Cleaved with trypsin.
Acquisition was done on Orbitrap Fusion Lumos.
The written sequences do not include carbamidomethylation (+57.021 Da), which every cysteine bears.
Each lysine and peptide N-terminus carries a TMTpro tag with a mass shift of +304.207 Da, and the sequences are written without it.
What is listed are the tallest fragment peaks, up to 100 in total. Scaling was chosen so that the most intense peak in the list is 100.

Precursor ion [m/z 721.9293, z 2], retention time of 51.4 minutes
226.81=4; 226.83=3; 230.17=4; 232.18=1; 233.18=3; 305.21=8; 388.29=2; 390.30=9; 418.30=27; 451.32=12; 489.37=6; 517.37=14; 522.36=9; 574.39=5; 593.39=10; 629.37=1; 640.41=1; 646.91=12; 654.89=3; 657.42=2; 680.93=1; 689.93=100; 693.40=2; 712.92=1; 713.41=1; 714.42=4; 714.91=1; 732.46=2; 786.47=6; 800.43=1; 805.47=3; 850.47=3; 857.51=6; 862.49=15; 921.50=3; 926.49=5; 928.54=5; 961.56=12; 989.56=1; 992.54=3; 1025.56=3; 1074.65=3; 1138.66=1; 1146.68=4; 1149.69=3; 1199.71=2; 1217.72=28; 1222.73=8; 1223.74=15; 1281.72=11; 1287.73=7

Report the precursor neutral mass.
First m/z − 1.00728, then × 2: 1441.844 Da.

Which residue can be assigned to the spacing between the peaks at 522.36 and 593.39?
Gap 71.03: alanine (A), residue mass 71.04.

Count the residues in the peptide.
Residue count: 8.

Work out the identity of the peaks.
689.93 → precursor-CH4SO++
418.30 → b1
862.49 → y6-CH4SO
517.37 → b2
961.56 → y7-CH4SO
451.32 → y1
593.39 → y3
390.30 → a1
522.36 → y2
305.21 → cleaved tag
786.47 → b5-CH4SO
489.37 → a2
857.51 → b6-CH4SO
928.54 → b7-CH4SO
574.39 → b3
926.49 → y6
921.50 → b6
805.47 → y5-CH4SO
992.54 → b7
1025.56 → y7
850.47 → b5
657.42 → b4-CH4SO
712.92 → precursor-H2O++

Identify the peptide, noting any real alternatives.
LVGM[+15.9949]EAAK, confident, 99%

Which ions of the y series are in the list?
y1, y2, y3, y6 and y7.

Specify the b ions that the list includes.
b1, b2, b3, b5, b6 and b7.

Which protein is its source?
Large ribosomal subunit protein uL18 (rplR, Q6MJ28), residues 77 to 84.

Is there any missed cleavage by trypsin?
The peptide contains none.